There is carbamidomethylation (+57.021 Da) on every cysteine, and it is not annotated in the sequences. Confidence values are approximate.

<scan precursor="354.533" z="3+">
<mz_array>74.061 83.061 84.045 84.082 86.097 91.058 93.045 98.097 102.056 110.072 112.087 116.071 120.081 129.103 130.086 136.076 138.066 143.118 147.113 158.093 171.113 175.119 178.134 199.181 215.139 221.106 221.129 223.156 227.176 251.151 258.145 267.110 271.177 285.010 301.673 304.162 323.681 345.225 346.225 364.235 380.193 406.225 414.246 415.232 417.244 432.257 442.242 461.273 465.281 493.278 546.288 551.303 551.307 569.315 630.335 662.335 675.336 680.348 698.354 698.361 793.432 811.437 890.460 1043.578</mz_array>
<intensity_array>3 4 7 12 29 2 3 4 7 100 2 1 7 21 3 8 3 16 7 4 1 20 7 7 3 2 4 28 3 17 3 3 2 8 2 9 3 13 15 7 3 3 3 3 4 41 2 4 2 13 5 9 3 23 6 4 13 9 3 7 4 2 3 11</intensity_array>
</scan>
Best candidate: HILEHSGIR, probability 0.99
Mods: none; Molecular formula: C46H76N16O13; Explained intensity: 70%; Cleavages seen: 6 of 8; Residues whose order the peaks leave open: H1-I2, G7-I8
Peak identities: 175.119 -> y_1 +R; 345.225 -> y_3 +GI; 432.257 -> y_4 +S; 569.315 -> y_5 +H; 698.361 -> y_6 +E; 811.437 -> y_7 +L; 406.225 -> y_7(2+); 251.151 -> b_2 +HI; 364.235 -> b_3 +L; 493.278 -> b_4 +E; 630.335 -> b_5 +H; 158.093 -> y_1-NH3; 271.177 -> y_2-NH3; 414.246 -> y_4-H2O; 415.232 -> y_4-NH3; 551.307 -> y_5-H2O; 680.348 -> y_6-H2O; 793.432 -> y_7-H2O; 346.225 -> b_3-H2O; 223.156 -> a_2; 465.281 -> a_4; 143.118 -> internal GI-CO; 171.113 -> internal GI; 199.181 -> internal IL-CO; 227.176 -> internal IL; 258.145 -> internal SGI; 267.110 -> internal EH; 380.193 -> internal LEH; 84.045 -> immonium E-H2O; 86.097 -> immonium L/I; 102.056 -> immonium E; 110.072 -> immonium H; 112.087 -> immonium R-NH3

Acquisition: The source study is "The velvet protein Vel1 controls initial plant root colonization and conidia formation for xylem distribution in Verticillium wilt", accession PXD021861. The sample analysed here came from Verticillium dahliae JR2. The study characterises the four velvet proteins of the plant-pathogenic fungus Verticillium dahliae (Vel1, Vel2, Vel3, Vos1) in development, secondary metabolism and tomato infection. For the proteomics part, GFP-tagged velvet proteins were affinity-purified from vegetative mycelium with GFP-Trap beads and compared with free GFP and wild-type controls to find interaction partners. Conditions of this sample: strain: JR2; material: mycelium; medium: potato dextrose medium; time: 72 h growth; extract: GFP-Trap affinity pull-down. Proteolysis: trypsin. Source instrument: Q Exactive HF. Fragments with a clear isotope pattern were recalculated as singly charged ions.